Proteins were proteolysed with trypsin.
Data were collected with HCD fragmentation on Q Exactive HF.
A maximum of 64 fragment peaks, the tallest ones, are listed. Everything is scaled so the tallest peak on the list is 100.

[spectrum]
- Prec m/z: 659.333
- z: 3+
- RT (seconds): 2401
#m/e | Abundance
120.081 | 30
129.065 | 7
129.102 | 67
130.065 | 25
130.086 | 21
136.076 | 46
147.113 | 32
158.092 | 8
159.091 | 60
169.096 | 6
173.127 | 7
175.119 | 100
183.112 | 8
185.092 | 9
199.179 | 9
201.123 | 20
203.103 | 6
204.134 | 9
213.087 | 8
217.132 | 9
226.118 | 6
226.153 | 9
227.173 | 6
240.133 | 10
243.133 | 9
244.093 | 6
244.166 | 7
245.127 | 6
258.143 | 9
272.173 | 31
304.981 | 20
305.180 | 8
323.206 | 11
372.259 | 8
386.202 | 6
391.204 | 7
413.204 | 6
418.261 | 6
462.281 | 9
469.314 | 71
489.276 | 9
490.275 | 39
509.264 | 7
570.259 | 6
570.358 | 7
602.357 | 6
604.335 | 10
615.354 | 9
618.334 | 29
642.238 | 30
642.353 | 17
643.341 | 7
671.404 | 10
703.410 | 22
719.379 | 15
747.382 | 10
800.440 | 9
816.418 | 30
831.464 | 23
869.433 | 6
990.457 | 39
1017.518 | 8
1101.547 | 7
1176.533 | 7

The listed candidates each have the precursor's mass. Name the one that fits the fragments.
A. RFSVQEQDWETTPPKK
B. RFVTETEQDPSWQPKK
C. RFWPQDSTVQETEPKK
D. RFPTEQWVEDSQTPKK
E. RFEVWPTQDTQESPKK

A; RFSVQEQDWETTPPKK.

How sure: 99%
Fragment ions: 147.113 (y1) | 372.259 (y3) | 469.314 (y4) | 570.358 (y5) | 671.404 (y6) | 800.440 (y7) | 1101.547 (y9) | 391.204 (b3) | 490.275 (b4) | 618.334 (b5) | 747.382 (b6) | 990.457 (b8) | 1176.533 (b9) | 129.102 (y1-18) | 130.086 (y1-17) | 462.281 (a4) | 719.379 (a6) | 323.206 (internal PPK) | 120.081 (Imm-F) | 159.091 (Imm-W)